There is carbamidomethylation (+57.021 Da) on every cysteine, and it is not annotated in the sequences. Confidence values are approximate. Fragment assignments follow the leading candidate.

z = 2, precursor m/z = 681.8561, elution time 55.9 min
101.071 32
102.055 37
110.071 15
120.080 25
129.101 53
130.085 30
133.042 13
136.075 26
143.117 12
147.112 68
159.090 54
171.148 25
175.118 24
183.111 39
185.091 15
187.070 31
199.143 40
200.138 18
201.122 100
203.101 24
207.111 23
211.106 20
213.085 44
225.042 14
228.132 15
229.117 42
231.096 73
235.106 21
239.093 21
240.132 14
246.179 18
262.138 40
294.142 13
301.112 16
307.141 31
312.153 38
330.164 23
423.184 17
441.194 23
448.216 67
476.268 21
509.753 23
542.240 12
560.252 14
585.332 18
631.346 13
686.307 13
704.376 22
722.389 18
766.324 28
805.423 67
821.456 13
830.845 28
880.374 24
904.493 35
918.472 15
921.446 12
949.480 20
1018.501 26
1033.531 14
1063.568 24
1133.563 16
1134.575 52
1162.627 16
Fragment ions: 201.12 = a(2) | 147.11 = y(1) | 805.42 = y(7) | 129.10 = y(1)-18 | 1134.58 = y(10) | 229.12 = b(2) | 312.15 = b(3)-18 | 102.06 = a(1) | 904.49 = y(8) | 130.09 = y(1)-17 | 330.16 = b(3) | 441.19 = b(4)-18 | 704.38 = y(6) | 476.27 = y(4) | 211.11 = b(2)-18 | 246.18 = y(2) | 1033.53 = y(9)
Proposed peptides:
1. EVTEVTEVTEVK, 99%
Modified residues: none
Theoretical neutral mass: 1361.6926 Da
Precursor mass error: +3.7 ppm
Cleavages seen: 8 of 11
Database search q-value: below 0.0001
Protein: Putative E3 ubiquitin-protein ligase UBR7 (ubr7, A0A671VVW6)
Residues: 296-307
Precursor neutral mass: 1361.698 Da
Residues whose order the peaks leave open: E1-V2, E7-V8, T9-E10

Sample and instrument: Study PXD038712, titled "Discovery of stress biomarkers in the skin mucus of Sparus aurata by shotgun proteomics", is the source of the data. organism=Sparus aurata. Conditions of this sample: material: skin mucus; treatment: repeated net-handling. The proteins were cleaved with trypsin. Instrument | Q Exactive.